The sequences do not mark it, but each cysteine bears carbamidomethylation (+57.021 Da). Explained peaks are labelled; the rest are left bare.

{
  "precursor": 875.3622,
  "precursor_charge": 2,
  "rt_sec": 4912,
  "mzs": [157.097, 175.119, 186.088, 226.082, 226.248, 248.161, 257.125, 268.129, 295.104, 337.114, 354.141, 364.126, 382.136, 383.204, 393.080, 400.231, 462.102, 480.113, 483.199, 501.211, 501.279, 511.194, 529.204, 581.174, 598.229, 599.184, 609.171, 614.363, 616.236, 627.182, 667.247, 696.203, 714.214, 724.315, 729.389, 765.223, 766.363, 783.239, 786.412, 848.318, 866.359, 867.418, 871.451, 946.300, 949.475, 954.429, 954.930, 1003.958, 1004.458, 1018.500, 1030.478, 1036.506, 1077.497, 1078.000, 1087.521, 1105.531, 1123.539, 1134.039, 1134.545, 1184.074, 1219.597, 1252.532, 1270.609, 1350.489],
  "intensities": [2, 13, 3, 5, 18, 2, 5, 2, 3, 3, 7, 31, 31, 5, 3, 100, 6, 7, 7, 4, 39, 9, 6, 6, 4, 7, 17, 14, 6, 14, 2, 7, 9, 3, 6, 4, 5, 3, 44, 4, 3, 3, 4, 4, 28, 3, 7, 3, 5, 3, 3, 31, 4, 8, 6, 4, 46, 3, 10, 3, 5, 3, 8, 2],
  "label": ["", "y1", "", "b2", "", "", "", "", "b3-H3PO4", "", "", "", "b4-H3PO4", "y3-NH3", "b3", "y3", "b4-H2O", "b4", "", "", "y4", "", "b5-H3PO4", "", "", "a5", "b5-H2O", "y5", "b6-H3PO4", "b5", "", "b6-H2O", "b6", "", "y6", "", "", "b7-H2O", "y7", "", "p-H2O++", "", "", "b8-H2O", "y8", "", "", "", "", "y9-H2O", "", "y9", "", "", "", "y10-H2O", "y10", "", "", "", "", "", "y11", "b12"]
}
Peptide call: (pyro)-QNS(ph)SFSSYGDLTPQR
Assignment confidence: 95%
Alternatives: n/a
PTMs: cyclisation to pyroglutamate on the N-terminus and phosphorylation on S3; Chemical formula: C71H105N20O30P; Monoisotopic mass: 1748.7043 Da; Precursor error: +3.2 ppm; Share of listed intensity explained: 71%; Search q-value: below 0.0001

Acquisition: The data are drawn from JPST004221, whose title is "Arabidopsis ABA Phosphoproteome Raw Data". Species sampled: Arabidopsis thaliana. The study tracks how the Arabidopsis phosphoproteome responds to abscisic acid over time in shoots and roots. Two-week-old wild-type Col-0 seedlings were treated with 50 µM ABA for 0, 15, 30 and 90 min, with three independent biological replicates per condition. Sample details: strain: Col-0; genotype: wild type; material: shoot; treatment: abscisic acid (ABA); dose: 50 µM; time: 90 min; extract: phosphopeptide enrichment (HAMMOC). Digestion protease: trypsin. The instrument in this experiment was Q Exactive; ions were fragmented by HCD.